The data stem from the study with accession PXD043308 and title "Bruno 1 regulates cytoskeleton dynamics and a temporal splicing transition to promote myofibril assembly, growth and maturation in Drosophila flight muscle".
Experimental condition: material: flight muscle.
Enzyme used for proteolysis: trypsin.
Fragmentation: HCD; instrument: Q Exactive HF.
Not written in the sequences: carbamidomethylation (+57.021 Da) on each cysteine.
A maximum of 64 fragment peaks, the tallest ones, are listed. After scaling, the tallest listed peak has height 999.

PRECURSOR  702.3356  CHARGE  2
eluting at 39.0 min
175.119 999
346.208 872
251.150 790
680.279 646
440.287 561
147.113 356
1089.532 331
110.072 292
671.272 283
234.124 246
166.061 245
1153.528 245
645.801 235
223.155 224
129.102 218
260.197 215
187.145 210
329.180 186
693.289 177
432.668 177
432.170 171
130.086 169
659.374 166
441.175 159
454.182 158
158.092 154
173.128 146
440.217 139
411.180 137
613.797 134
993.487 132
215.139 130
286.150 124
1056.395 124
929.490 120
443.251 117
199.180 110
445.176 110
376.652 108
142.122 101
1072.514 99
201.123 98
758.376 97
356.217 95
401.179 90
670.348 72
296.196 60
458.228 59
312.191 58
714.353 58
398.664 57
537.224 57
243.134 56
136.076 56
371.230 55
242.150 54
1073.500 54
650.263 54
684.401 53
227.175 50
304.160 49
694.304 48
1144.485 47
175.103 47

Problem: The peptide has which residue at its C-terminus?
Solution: Residue: lysine (K).

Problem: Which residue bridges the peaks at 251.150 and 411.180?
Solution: The two peaks differ by 160.030; this matches cysteine (C) with carbamidomethylation, residue mass 160.031.

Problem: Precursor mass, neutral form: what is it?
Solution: By the relation M = (m/z − 1.00728) × 2, M is 1402.657 Da.

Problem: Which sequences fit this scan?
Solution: LHCSM(ox)LAEDAIK
Confidence in the match: 99%
Also possible: none in contention

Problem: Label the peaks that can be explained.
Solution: 110.072 (Imm-H), 129.102 (y1-H2O), 130.086 (y1-NH3), 147.113 (y1), 223.155 (a2), 251.150 (b2), 260.197 (y2), 411.180 (b3), 537.224 (b9++), 613.797 (y11-CH4SO++), 645.801 (y11++), 929.490 (y9-CH4SO), 993.487 (y9), 1089.532 (y10-CH4SO), 1144.485 (b10), 1153.528 (y10)

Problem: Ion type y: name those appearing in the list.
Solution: y1, y2, y9, y10 and y11.